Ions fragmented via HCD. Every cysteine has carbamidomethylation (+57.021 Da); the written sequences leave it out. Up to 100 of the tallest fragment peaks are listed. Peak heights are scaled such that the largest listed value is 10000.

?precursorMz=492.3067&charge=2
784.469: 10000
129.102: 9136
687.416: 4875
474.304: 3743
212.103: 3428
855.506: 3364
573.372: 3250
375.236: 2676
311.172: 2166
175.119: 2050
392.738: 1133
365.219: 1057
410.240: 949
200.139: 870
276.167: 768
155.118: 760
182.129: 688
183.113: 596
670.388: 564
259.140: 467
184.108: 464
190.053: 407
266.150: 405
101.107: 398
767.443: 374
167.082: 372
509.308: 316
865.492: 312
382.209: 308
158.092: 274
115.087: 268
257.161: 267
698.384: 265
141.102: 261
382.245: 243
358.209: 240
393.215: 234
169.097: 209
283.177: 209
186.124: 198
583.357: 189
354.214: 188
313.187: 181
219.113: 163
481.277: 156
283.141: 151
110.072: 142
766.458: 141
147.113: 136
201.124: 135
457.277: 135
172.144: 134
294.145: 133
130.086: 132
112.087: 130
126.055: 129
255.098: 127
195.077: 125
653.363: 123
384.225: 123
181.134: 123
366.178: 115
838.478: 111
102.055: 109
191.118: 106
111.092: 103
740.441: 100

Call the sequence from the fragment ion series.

Taking the precursor at m/z 492.3067 with its charge of 2+, we get a neutral mass of 982.599 Da.

y series (read from the C-terminus; start 19.018, water plus a proton):
y1 175.119: +156.101 = R
y2 276.167: +101.048 = T
y3 375.236: +99.069 = V
y4 474.304: +99.068 = V
y5 573.372: +99.068 = V
y6 687.416: +114.044 = N
y7 784.469: +97.053 = P
y8 855.506: +71.037 = A
Spacing between the final y ion and MH+: 128.10 = K

The peptide matched here is KAPNVVVTR; its mass is calculated as 982.592 Da.

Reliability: very high, 99%
Fragment ions: [(101.11, "a1"), (112.09, "immonium R-NH3"), (141.10, "int. AP-CO"), (158.09, "y1-NH3"), (169.10, "int. AP"), (172.14, "a2"), (175.12, "y1"), (182.13, "b2-H2O"), (183.11, "b2-NH3"), (184.11, "int. PN-CO"), (200.14, "b2"), (201.12, "int. VT"), (212.10, "int. PN"), (259.14, "y2-NH3"), (276.17, "y2"), (283.14, "int. APN"), (311.17, "int. PNV"), (313.19, "int. NVV"), (358.21, "y3-NH3"), (375.24, "y3"), (382.21, "int. APNV"), (384.23, "y7-NH3^2+"), (392.74, "y7^2+"), (410.24, "int. PNVV"), (457.28, "y4-NH3"), (474.30, "y4"), (509.31, "int. PNVVV"), (573.37, "y5"), (670.39, "y6-NH3"), (687.42, "y6"), (766.46, "y7-H2O"), (767.44, "y7-NH3"), (784.47, "y7"), (838.48, "y8-NH3"), (855.51, "y8")]